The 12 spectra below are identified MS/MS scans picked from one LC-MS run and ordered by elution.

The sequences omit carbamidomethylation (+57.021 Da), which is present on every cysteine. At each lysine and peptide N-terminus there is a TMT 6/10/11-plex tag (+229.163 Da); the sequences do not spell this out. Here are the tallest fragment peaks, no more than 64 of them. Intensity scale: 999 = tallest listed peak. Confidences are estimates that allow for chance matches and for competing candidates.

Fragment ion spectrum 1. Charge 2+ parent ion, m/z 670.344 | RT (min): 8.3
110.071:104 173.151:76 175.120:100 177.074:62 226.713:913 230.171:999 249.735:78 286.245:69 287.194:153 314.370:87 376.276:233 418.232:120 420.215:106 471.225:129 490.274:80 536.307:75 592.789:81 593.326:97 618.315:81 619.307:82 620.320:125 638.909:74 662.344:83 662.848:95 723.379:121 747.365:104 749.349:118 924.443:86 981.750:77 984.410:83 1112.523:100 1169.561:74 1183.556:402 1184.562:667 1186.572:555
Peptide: GMAEEGCK
Chance of being right: 90%
Competing matches: none
Chemical formula: C49[13C]8H96N12[15N]2O18S2
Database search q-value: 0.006
Observed mass: 1338.673 Da
Residues whose order the peaks leave open: A3-E4
Assignments:
110.071 104 ?
173.151 76 ?
175.120 100 ?
177.074 62 ?
226.713 913 ?
230.171 999 whole tag
249.735 78 ?
286.245 69 ?
287.194 153 b1+
314.370 87 ?
376.276 233 y1+
418.232 120 b2+
420.215 106 ?
471.225 129 ?
490.274 80 ?
536.307 75 y2+
592.789 81 ?
593.326 97 y3+
618.315 81 b4+
619.307 82 ?
620.320 125 ?
638.909 74 ?
662.344 83 ?
662.848 95 ?
723.379 121 ?
747.365 104 b5+
749.349 118 ?
924.443 86 ?
981.750 77 ?
984.410 83 ?
1112.523 100 ?
1169.561 74 ?
1183.556 402 ?
1184.562 667 ?
1186.572 555 ?

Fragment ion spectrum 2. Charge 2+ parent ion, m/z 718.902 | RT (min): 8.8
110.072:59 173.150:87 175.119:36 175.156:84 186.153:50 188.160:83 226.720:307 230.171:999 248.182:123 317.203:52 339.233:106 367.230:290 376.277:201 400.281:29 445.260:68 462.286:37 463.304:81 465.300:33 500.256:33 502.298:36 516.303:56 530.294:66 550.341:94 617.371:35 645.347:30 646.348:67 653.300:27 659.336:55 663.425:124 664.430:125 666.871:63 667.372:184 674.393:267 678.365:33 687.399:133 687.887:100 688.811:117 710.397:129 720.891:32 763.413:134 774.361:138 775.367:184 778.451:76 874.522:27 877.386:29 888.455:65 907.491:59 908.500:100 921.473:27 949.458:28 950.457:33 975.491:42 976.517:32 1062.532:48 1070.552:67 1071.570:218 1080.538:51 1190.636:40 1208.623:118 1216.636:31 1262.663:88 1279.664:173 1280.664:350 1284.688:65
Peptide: HYEDLSSK
Chance of being right: 99%
Competing matches: none
Chemical formula: C58[13C]8H103N13[15N]2O20
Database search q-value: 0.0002
Taxon: Arabidopsis thaliana
Observed mass: 1435.789 Da
Residues whose order the peaks leave open: none
Assignments:
110.072 59 imm(H)
173.150 87 ?
175.119 36 ?
175.156 84 ?
186.153 50 ?
188.160 83 ?
226.720 307 ?
230.171 999 whole tag
248.182 123 ?
317.203 52 ?
339.233 106 a1+
367.230 290 b1+
376.277 201 y1+
400.281 29 ?
445.260 68 ?
462.286 37 ?
463.304 81 y2+
465.300 33 ?
500.256 33 ?
502.298 36 a2+
516.303 56 ?
530.294 66 b2+
550.341 94 y3+
617.371 35 ?
645.347 30 ?
646.348 67 ?
653.300 27 ?
659.336 55 b3+
663.425 124 y4+
664.430 125 ?
666.871 63 ?
667.372 184 ?
674.393 267 ?
678.365 33 ?
687.399 133 ?
687.887 100 ?
688.811 117 ?
710.397 129 ?
720.891 32 ?
763.413 134 ?
774.361 138 b4+
775.367 184 ?
778.451 76 y5+
874.522 27 ?
877.386 29 ?
888.455 65 ?
907.491 59 y6+
908.500 100 ?
921.473 27 ?
949.458 28 ?
950.457 33 ?
975.491 42 ?
976.517 32 ?
1062.532 48 ?
1070.552 67 y7+
1071.570 218 ?
1080.538 51 ?
1190.636 40 ?
1208.623 118 ?
1216.636 31 ?
1262.663 88 ?
1279.664 173 ?
1280.664 350 ?
1284.688 65 ?

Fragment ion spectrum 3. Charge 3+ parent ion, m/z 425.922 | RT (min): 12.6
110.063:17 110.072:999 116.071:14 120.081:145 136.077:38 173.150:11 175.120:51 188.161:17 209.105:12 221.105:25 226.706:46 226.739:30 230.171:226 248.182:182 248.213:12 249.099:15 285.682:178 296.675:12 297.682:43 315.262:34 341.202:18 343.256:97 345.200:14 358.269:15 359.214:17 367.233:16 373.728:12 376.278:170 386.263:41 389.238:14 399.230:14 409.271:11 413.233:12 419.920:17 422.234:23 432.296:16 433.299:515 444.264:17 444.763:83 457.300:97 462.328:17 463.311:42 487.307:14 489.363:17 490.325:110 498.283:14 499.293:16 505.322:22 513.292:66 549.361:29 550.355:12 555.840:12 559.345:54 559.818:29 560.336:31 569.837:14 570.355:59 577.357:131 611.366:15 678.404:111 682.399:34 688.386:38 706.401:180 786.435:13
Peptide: LFSEHGK
Chance of being right: 90%
Competing matches: none
Chemical formula: C53[13C]8H96N12[15N]2O15
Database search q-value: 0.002
Observed mass: 1274.744 Da
Residues whose order the peaks leave open: none
Assignments:
110.063 17 ?
110.072 999 imm(H)
116.071 14 ?
120.081 145 imm(F)
136.077 38 ?
173.150 11 ?
175.120 51 ?
188.161 17 ?
209.105 12 ?
221.105 25 ?
226.706 46 ?
226.739 30 ?
230.171 226 whole tag
248.182 182 ?
248.213 12 ?
249.099 15 ?
285.682 178 y3++
296.675 12 ?
297.682 43 ?
315.262 34 a1+
341.202 18 y4-H2O++
343.256 97 b1+
345.200 14 ?
358.269 15 y1-H2O+
359.214 17 ?
367.233 16 ?
373.728 12 ?
376.278 170 y1+
386.263 41 ?
389.238 14 ?
399.230 14 ?
409.271 11 ?
413.233 12 b5-H2O++
419.920 17 parent-H2O+++
422.234 23 b5++
432.296 16 ?
433.299 515 y2+
444.264 17 ?
444.763 83 ?
457.300 97 ?
462.328 17 a2+
463.311 42 ?
487.307 14 ?
489.363 17 ?
490.325 110 b2+
498.283 14 ?
499.293 16 ?
505.322 22 ?
513.292 66 ?
549.361 29 a3+
550.355 12 a3+ iso1
555.840 12 ?
559.345 54 b3-H2O+
559.818 29 ?
560.336 31 ?
569.837 14 ?
570.355 59 y3+
577.357 131 b3+
611.366 15 ?
678.404 111 a4+
682.399 34 ?
688.386 38 b4-H2O+
706.401 180 b4+
786.435 13 y5+

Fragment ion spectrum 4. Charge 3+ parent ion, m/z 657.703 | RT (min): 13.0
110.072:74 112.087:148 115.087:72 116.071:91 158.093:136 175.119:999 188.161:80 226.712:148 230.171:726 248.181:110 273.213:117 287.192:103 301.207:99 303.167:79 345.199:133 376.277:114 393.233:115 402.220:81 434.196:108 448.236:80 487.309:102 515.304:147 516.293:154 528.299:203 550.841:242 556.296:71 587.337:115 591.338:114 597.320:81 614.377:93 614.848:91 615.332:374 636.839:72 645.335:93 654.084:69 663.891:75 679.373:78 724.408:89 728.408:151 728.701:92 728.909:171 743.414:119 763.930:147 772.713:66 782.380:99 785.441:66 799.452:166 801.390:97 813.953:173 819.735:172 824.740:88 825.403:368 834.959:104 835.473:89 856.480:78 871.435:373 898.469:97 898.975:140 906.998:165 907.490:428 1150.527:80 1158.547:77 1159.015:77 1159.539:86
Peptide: DGIVEKPEEAAAQR
Chance of being right: 90%
Competing matches: none
Chemical formula: C79[13C]8H145N21[15N]2O28
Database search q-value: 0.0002
Observed mass: 1970.087 Da
Residues whose order the peaks leave open: P7-E8
Assignments:
110.072 74 ?
112.087 148 imm(R-NH3)
115.087 72 ?
116.071 91 ?
158.093 136 y1-NH3+
175.119 999 y1+
188.161 80 ?
226.712 148 ?
230.171 726 whole tag
248.181 110 ?
273.213 117 ?
287.192 103 ?
301.207 99 ?
303.167 79 ?
345.199 133 b1+
376.277 114 ?
393.233 115 ?
402.220 81 b2+
434.196 108 ?
448.236 80 ?
487.309 102 a3+
515.304 147 b3+
516.293 154 y5+
528.299 203 ?
550.841 242 b6++
556.296 71 ?
587.337 115 ?
591.338 114 ?
597.320 81 ?
614.377 93 b4+
614.848 91 y9++
615.332 374 ?
636.839 72 ?
645.335 93 y6+
654.084 69 ?
663.891 75 b8++
679.373 78 y10++
724.408 89 ?
728.408 151 b9++
728.701 92 ?
728.909 171 y11++
743.414 119 b5+
763.930 147 b10++
772.713 66 ?
782.380 99 ?
785.441 66 y12++
799.452 166 b11++
801.390 97 ?
813.953 173 y13++
819.735 172 ?
824.740 88 ?
825.403 368 ?
834.959 104 b12++
835.473 89 b12++ iso1
856.480 78 ?
871.435 373 y8+
898.469 97 ?
898.975 140 b13++
906.998 165 ?
907.490 428 ?
1150.527 80 ?
1158.547 77 ?
1159.015 77 ?
1159.539 86 ?

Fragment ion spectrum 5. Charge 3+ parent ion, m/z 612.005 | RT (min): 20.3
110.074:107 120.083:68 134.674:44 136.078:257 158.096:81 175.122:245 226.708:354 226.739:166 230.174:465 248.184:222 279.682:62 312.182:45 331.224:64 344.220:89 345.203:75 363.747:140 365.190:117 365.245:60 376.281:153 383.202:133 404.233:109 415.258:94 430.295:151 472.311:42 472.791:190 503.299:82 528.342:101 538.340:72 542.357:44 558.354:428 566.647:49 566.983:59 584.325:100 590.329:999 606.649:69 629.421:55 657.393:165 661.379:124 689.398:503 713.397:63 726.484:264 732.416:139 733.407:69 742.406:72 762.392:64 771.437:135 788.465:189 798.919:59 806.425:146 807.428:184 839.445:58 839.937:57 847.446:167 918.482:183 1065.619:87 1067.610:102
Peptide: TVQMVQADAASVGATR
Chance of being right: 99%
Competing matches: none
Chemical formula: C73[13C]4H133N22[15N]O26S
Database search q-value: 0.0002
Observed mass: 1832.993 Da
Residues whose order the peaks leave open: G13-T15
Assignments:
110.074 107 ?
120.083 68 ?
134.674 44 ?
136.078 257 ?
158.096 81 y1-NH3+
175.122 245 y1+
226.708 354 ?
226.739 166 ?
230.174 465 whole tag
248.184 222 ?
279.682 62 ?
312.182 45 ?
331.224 64 b1+
344.220 89 ?
345.203 75 ?
363.747 140 ?
365.190 117 ?
365.245 60 ?
376.281 153 ?
383.202 133 ?
404.233 109 y4+
415.258 94 ?
430.295 151 b2+
472.311 42 ?
472.791 190 ?
503.299 82 y5+
528.342 101 ?
538.340 72 ?
542.357 44 ?
558.354 428 b3+
566.647 49 ?
566.983 59 ?
584.325 100 ?
590.329 999 y6+
606.649 69 ?
629.421 55 ?
657.393 165 ?
661.379 124 y7+
689.398 503 b4+
713.397 63 ?
726.484 264 ?
732.416 139 y8+
733.407 69 y8+ iso1
742.406 72 ?
762.392 64 ?
771.437 135 b5-NH3+
788.465 189 b5+
798.919 59 ?
806.425 146 ?
807.428 184 ?
839.445 58 ?
839.937 57 ?
847.446 167 y9+
918.482 183 y10+
1065.619 87 ?
1067.610 102 ?

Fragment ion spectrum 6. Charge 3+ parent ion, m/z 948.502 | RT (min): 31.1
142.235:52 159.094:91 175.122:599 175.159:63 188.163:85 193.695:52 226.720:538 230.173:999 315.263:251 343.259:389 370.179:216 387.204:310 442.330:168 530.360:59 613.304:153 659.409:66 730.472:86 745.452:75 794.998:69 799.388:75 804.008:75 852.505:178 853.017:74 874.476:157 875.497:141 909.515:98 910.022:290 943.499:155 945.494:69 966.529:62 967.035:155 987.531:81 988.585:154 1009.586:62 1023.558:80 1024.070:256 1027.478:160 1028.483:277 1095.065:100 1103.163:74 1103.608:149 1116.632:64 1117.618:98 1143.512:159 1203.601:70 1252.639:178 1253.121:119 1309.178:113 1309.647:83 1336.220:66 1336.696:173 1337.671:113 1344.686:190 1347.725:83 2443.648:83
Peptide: IVSESEILKEDDNNWPEPDR
Chance of being right: 99%
Competing matches: none
Chemical formula: C118[13C]8H197N29[15N]2O43
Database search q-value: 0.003
Taxon: Arabidopsis thaliana
Observed mass: 2842.484 Da
Residues whose order the peaks leave open: S3-E6, I7-D12, P16-E17, P18-D19
Assignments:
142.235 52 ?
159.094 91 imm(W)
175.122 599 y1+
175.159 63 ?
188.163 85 ?
193.695 52 ?
226.720 538 ?
230.173 999 whole tag
315.263 251 a1+
343.259 389 b1+
370.179 216 y3-NH3+
387.204 310 y3+
442.330 168 b2+
530.360 59 ?
613.304 153 y5+
659.409 66 ?
730.472 86 ?
745.452 75 ?
794.998 69 ?
799.388 75 y6+
804.008 75 ?
852.505 178 ?
853.017 74 ?
874.476 157 b6+
875.497 141 ?
909.515 98 ?
910.022 290 ?
943.499 155 ?
945.494 69 ?
966.529 62 ?
967.035 155 ?
987.531 81 ?
988.585 154 ?
1009.586 62 ?
1023.558 80 ?
1024.070 256 ?
1027.478 160 y8+
1028.483 277 ?
1095.065 100 ?
1103.163 74 ?
1103.608 149 ?
1116.632 64 ?
1117.618 98 ?
1143.512 159 ?
1203.601 70 ?
1252.639 178 ?
1253.121 119 ?
1309.178 113 ?
1309.647 83 ?
1336.220 66 ?
1336.696 173 ?
1337.671 113 ?
1344.686 190 ?
1347.725 83 ?
2443.648 83 ?

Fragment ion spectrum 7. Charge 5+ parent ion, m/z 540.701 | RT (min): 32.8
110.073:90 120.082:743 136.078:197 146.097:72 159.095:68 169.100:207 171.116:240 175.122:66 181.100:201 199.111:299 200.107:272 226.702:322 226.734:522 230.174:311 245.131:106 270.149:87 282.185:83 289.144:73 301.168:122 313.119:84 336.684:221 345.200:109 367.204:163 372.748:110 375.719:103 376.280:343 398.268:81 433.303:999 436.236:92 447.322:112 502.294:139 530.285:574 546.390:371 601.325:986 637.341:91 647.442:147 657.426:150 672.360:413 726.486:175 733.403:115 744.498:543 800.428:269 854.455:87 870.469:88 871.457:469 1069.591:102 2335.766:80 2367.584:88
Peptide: DGGAAAQAPTPAIGDSAQFPTLGK
Chance of being right: 90%
Competing matches: none
Chemical formula: C113[13C]8H193N29[15N]2O38
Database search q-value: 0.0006
Observed mass: 2698.469 Da
Residues whose order the peaks leave open: G2-A4, P9-F19
Assignments:
110.073 90 ?
120.082 743 imm(F)
136.078 197 ?
146.097 72 ?
159.095 68 ?
169.100 207 internal AP
171.116 240 internal IG
175.122 66 ?
181.100 201 internal PT-H2O
199.111 299 internal PT
200.107 272 internal AQ
226.702 322 ?
226.734 522 ?
230.174 311 whole tag
245.131 106 internal FP
270.149 87 internal APT
282.185 83 internal PAI
289.144 73 ?
301.168 122 ?
313.119 84 ?
336.684 221 ?
345.200 109 b1+
367.204 163 internal APTP
372.748 110 y5++
375.719 103 ?
376.280 343 y1+
398.268 81 ?
433.303 999 y2+
436.236 92 ?
447.322 112 ?
502.294 139 a4+
530.285 574 b4+
546.390 371 y3+
601.325 986 b5+
637.341 91 ?
647.442 147 y4+
657.426 150 ?
672.360 413 b6+
726.486 175 y5-H2O+
733.403 115 ?
744.498 543 y5+
800.428 269 b7+
854.455 87 ?
870.469 88 ?
871.457 469 b8+
1069.591 102 ?
2335.766 80 ?
2367.584 88 ?

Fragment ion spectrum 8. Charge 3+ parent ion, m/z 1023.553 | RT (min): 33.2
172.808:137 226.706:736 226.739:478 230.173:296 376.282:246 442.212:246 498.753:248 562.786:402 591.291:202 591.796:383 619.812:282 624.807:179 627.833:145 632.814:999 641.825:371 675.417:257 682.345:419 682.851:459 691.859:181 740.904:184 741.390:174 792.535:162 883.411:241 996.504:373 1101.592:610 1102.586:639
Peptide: EHEEELQGTVVLVFQPAEEGGGGAK
Chance of being right: 90%
Competing matches: none
Chemical formula: C129[13C]8H216N32[15N]2O45
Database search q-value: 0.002
Observed mass: 3067.637 Da
Residues whose order the peaks leave open: E1-E5, L12-Q15, P16-E19, G20-A24
Assignments:
172.808 137 ?
226.706 736 ?
226.739 478 ?
230.173 296 whole tag
376.282 246 y1+
442.212 246 b5++
498.753 248 b6++
562.786 402 b7++
591.291 202 b8++
591.796 383 ?
619.812 282 ?
624.807 179 ?
627.833 145 ?
632.814 999 b9-H2O++
641.825 371 b9++
675.417 257 y6+
682.345 419 b10-H2O++
682.851 459 b10-NH3++
691.859 181 ?
740.904 184 b11++
741.390 174 ?
792.535 162 ?
883.411 241 b5+
996.504 373 b6+
1101.592 610 y10+
1102.586 639 y10+ iso1

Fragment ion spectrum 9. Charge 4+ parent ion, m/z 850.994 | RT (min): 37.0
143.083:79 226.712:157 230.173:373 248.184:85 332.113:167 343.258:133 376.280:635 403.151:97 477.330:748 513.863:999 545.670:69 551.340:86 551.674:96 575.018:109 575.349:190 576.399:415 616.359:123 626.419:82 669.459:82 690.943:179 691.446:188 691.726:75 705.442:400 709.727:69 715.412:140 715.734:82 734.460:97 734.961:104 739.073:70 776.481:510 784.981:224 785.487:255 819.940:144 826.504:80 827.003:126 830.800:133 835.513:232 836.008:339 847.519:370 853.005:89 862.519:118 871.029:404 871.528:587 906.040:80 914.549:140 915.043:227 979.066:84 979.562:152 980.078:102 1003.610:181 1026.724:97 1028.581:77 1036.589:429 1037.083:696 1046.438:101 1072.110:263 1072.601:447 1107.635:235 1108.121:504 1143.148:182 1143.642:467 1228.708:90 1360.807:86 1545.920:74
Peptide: INLVKPQESTTASEDAAALGVAAEVTK
Chance of being right: 99%
Competing matches: none
Chemical formula: C140[13C]12H257N34[15N]3O49
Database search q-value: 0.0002
Observed mass: 3399.947 Da
Residues whose order the peaks leave open: N2-V4, P6-Q7, G20-V21
Assignments:
143.083 79 internal AA
226.712 157 ?
230.173 373 whole tag
248.184 85 ?
332.113 167 internal SED
343.258 133 b1+
376.280 635 y1+
403.151 97 internal ASED
477.330 748 y2+
513.863 999 b5++
545.670 69 ?
551.340 86 ?
551.674 96 ?
575.018 109 ?
575.349 190 ?
576.399 415 y3+
616.359 123 ?
626.419 82 b7++
669.459 82 b4+
690.943 179 b8++
691.446 188 b8++ iso1
691.726 75 ?
705.442 400 y4+
709.727 69 ?
715.412 140 ?
715.734 82 ?
734.460 97 b9++
734.961 104 b9++ iso1
739.073 70 ?
776.481 510 y5+
784.981 224 b10++
785.487 255 b10++ iso1
819.940 144 ?
826.504 80 b11-H2O++
827.003 126 b11-NH3++
830.800 133 ?
835.513 232 b11++
836.008 339 b11++ iso1
847.519 370 y6+
853.005 89 ?
862.519 118 b12-NH3++
871.029 404 b12++
871.528 587 b12++ iso1
906.040 80 b13-NH3++
914.549 140 b13++
915.043 227 b13++ iso1
979.066 84 b14++
979.562 152 b14++ iso1
980.078 102 b14++ iso2
1003.610 181 y8+
1026.724 97 b5+
1028.581 77 ?
1036.589 429 b15++
1037.083 696 b15++ iso1
1046.438 101 ?
1072.110 263 b16++
1072.601 447 b16++ iso1
1107.635 235 ?
1108.121 504 ?
1143.148 182 b18++
1143.642 467 b18++ iso1
1228.708 90 ?
1360.807 86 ?
1545.920 74 ?

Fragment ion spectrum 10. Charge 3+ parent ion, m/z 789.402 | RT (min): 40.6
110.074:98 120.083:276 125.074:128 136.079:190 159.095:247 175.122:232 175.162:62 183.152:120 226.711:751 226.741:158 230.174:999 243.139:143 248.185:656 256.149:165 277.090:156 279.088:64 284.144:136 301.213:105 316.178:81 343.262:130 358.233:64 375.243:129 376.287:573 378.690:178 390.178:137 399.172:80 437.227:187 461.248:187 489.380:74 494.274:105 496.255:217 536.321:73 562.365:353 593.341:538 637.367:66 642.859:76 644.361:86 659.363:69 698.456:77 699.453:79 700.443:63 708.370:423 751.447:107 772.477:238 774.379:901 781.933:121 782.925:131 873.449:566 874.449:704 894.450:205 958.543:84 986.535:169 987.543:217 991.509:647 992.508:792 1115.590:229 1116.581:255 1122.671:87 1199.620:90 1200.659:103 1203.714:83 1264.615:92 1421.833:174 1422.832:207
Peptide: ACPTDVLEM[Oxidation]IPWDGCK
Chance of being right: 99%
Competing matches: none
Chemical formula: C97[13C]8H166N22[15N]2O31S3
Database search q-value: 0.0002
Taxon: Arabidopsis thaliana
Observed mass: 2365.184 Da
Residues whose order the peaks leave open: P3-T4, M9-I10
Assignments:
110.074 98 ?
120.083 276 ?
125.074 128 ?
136.079 190 ?
159.095 247 imm(W)
175.122 232 ?
175.162 62 ?
183.152 120 ?
226.711 751 ?
226.741 158 ?
230.174 999 whole tag
243.139 143 ?
248.185 656 ?
256.149 165 ?
277.090 156 ?
279.088 64 ?
284.144 136 ?
301.213 105 b1+
316.178 81 ?
343.262 130 ?
358.233 64 ?
375.243 129 ?
376.287 573 y1+
378.690 178 ?
390.178 137 internal LEM[Oxidation]
399.172 80 internal PWD
437.227 187 ?
461.248 187 b2+
489.380 74 ?
494.274 105 ?
496.255 217 y6++
536.321 73 y2+
562.365 353 ?
593.341 538 y3+
637.367 66 ?
642.859 76 ?
644.361 86 ?
659.363 69 b4+
698.456 77 ?
699.453 79 ?
700.443 63 ?
708.370 423 y4+
751.447 107 ?
772.477 238 ?
774.379 901 b5+
781.933 121 ?
782.925 131 ?
873.449 566 b6+
874.449 704 ?
894.450 205 y5+
958.543 84 a7+
986.535 169 b7+
987.543 217 ?
991.509 647 y6+
992.508 792 y6+ iso1
1115.590 229 b8+
1116.581 255 b8+ iso1
1122.671 87 ?
1199.620 90 ?
1200.659 103 ?
1203.714 83 ?
1264.615 92 ?
1421.833 174 ?
1422.832 207 ?

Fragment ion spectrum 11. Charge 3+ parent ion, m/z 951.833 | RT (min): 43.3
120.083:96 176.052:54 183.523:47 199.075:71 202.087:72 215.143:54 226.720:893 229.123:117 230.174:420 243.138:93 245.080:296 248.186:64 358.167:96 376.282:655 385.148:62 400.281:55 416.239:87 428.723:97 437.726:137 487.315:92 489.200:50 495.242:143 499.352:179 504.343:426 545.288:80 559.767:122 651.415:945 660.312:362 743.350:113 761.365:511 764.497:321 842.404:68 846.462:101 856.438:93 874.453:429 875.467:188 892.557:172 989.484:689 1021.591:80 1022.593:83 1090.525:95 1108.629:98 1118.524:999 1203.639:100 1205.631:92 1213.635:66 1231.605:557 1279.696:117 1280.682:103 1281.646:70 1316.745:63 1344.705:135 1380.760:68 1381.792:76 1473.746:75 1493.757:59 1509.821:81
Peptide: ADEDTIDELIETGNSEQIFQK
Chance of being right: 99%
Competing matches: none
Chemical formula: C117[13C]8H199N27[15N]2O46
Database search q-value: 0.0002
Observed mass: 2852.477 Da
Residues whose order the peaks leave open: A1-D2, G13-N14
Assignments:
120.083 96 imm(F)
176.052 54 ?
183.523 47 ?
199.075 71 ?
202.087 72 internal NS
215.143 54 internal TI
226.720 893 ?
229.123 117 internal ID
230.174 420 whole tag
243.138 93 internal EL
245.080 296 internal DE
248.186 64 ?
358.167 96 internal IDE
376.282 655 y1+
385.148 62 ?
400.281 55 ?
416.239 87 b2+
428.723 97 ?
437.726 137 ?
487.315 92 y2-NH3+
489.200 50 ?
495.242 143 ?
499.352 179 ?
504.343 426 y2+
545.288 80 b3+
559.767 122 ?
651.415 945 y3+
660.312 362 b4+
743.350 113 b5-H2O+
761.365 511 b5+
764.497 321 y4+
842.404 68 ?
846.462 101 a6+
856.438 93 b6-H2O+
874.453 429 b6+
875.467 188 b6+ iso1
892.557 172 y5+
989.484 689 b7+
1021.591 80 y6+
1022.593 83 y6+ iso1
1090.525 95 a8+
1108.629 98 y7+
1118.524 999 b8+
1203.639 100 ?
1205.631 92 y8-NH3+
1213.635 66 ?
1231.605 557 b9+
1279.696 117 y9+
1280.682 103 y9+ iso1
1281.646 70 ?
1316.745 63 ?
1344.705 135 b10+
1380.760 68 y10+
1381.792 76 ?
1473.746 75 b11+
1493.757 59 ?
1509.821 81 y11+

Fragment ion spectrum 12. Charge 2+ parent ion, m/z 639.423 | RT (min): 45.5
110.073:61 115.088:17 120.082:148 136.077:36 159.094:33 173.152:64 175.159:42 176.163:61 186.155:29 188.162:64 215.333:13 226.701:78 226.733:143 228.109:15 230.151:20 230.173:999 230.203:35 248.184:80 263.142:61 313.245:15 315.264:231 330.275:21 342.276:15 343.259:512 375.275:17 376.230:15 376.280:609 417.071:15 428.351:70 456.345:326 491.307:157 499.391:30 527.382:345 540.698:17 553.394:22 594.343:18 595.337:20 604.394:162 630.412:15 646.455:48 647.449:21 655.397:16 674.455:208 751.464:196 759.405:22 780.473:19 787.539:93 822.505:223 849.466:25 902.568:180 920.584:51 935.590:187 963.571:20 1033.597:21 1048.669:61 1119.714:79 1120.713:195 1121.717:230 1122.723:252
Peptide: LLAFLDK
Chance of being right: 99%
Competing matches: none
Chemical formula: C56[13C]8H106N10[15N]2O14
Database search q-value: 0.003
Observed mass: 1276.831 Da
Residues whose order the peaks leave open: none
Assignments:
110.073 61 ?
115.088 17 ?
120.082 148 imm(F)
136.077 36 ?
159.094 33 ?
173.152 64 ?
175.159 42 ?
176.163 61 ?
186.155 29 ?
188.162 64 ?
215.333 13 ?
226.701 78 ?
226.733 143 ?
228.109 15 ?
230.151 20 ?
230.173 999 whole tag
230.203 35 ?
248.184 80 ?
263.142 61 ?
313.245 15 ?
315.264 231 a1+
330.275 21 ?
342.276 15 ?
343.259 512 b1+
375.275 17 ?
376.230 15 ?
376.280 609 y1+
417.071 15 ?
428.351 70 a2+
456.345 326 b2+
491.307 157 y2+
499.391 30 a3+
527.382 345 b3+
540.698 17 ?
553.394 22 ?
594.343 18 ?
595.337 20 ?
604.394 162 y3+
630.412 15 parent-H2O++
646.455 48 a4+
647.449 21 a4+ iso1
655.397 16 ?
674.455 208 b4+
751.464 196 y4+
759.405 22 ?
780.473 19 ?
787.539 93 b5+
822.505 223 y5+
849.466 25 ?
902.568 180 b6+
920.584 51 ?
935.590 187 y6+
963.571 20 ?
1033.597 21 ?
1048.669 61 ?
1119.714 79 ?
1120.713 195 ?
1121.717 230 ?
1122.723 252 ?

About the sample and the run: Sample source (organism): Arabidopsis thaliana. Recorded for this sample: material: whole seedlings. Protease used: trypsin. Data were collected with HCD fragmentation on Q Exactive.